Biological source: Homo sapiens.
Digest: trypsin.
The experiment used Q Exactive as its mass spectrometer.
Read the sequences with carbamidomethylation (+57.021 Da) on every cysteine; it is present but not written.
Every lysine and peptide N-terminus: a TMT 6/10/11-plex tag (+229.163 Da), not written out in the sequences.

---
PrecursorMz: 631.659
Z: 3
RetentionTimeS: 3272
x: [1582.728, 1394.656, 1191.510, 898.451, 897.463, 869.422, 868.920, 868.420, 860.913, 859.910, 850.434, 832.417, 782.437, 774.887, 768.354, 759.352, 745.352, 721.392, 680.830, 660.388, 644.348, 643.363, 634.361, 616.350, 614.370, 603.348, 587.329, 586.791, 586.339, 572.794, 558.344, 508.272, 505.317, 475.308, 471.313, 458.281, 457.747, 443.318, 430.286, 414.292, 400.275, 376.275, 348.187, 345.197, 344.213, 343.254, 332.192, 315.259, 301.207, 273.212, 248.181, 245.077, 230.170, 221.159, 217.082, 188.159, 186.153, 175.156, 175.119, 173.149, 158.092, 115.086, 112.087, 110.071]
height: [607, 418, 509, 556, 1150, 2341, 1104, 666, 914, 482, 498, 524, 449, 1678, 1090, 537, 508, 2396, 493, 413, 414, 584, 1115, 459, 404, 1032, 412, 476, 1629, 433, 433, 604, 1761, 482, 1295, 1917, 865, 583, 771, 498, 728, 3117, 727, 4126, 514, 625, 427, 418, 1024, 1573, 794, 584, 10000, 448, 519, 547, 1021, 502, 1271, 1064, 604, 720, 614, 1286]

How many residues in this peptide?
A total of 12 residues.

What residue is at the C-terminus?
The residue is lysine (K).

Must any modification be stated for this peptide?
Yes. To report: deamidation on Q8.

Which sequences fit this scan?
DLQGRDEQ[Deamidated]SEEK
How sure: very high

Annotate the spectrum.
ion	m/z
imm. R-NH3	112.087
intact tag	230.170
b1	345.197
y1	376.275
a2	430.286
b6++	457.747
b2	458.281
y2	505.317
a3	558.344
b3	586.339
b8++	586.791
y3-H2O	616.350
y3	634.361
b4	643.363
y4	721.392
b11++	759.352
y11++	774.887
b5-NH3	782.437
y5-H2O	832.417
y5	850.434
b6-NH3	897.463